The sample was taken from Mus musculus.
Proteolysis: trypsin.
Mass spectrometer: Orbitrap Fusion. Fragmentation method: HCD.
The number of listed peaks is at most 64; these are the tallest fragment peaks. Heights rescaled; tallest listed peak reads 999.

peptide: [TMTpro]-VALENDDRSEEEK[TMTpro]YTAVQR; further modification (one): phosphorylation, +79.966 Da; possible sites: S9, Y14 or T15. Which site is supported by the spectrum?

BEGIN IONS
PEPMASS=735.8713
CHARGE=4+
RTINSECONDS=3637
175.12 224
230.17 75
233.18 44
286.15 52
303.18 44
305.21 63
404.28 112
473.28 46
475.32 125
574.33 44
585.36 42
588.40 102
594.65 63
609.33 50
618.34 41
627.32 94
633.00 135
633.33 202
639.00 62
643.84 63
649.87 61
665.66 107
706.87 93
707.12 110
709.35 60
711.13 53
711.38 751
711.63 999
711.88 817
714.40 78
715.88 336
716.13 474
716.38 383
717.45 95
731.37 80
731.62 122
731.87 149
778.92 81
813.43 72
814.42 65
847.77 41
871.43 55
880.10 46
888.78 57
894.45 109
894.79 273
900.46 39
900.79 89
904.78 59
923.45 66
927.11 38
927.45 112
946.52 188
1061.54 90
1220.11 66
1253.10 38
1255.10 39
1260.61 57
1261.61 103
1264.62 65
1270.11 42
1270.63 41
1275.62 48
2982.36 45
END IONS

S9 is the site: [TMTpro]-VALENDDRS[Phospho]EEEK[TMTpro]YTAVQR. Placement on S9 fits y8 2+ at 649.87, y9 2+ at 714.40 and y10 2+ at 778.92; placement on Y14 does not. The modification must be on S9, not on T15, to fit y8 2+ at 649.87, y9 2+ at 714.40 and y10 2+ at 778.92.

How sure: firm
Ions assigned:
m/z 175.12: y1
m/z 286.15: y2-NH3
m/z 303.18: y2
m/z 305.21: intact tag
m/z 404.28: b1
m/z 473.28: y4
m/z 475.32: b2
m/z 574.33: y5
m/z 585.36: y7 2+
m/z 588.40: b3
m/z 609.33: b8 2+
m/z 627.32: y12 3+
m/z 643.84: b9-H3PO4 2+
m/z 649.87: y8 2+
m/z 665.66: y13 3+
m/z 711.38: p-H3PO4 4+
m/z 711.63: p-H3PO4 4+ isotope
m/z 711.88: p-H3PO4 4+ 2nd isotope
m/z 714.40: y9 2+
m/z 717.45: b4
m/z 731.37: p-H2O 4+
m/z 731.62: p-NH3 4+
m/z 731.87: p-NH3 4+ isotope
m/z 778.92: y10 2+
m/z 813.43: y11-H3PO4 2+
m/z 880.10: b17 3+
m/z 946.52: b6
m/z 1061.54: b7
m/z 1220.11: y18-H3PO4 2+
m/z 1261.61: b16-NH3 2+
m/z 1270.11: b16 2+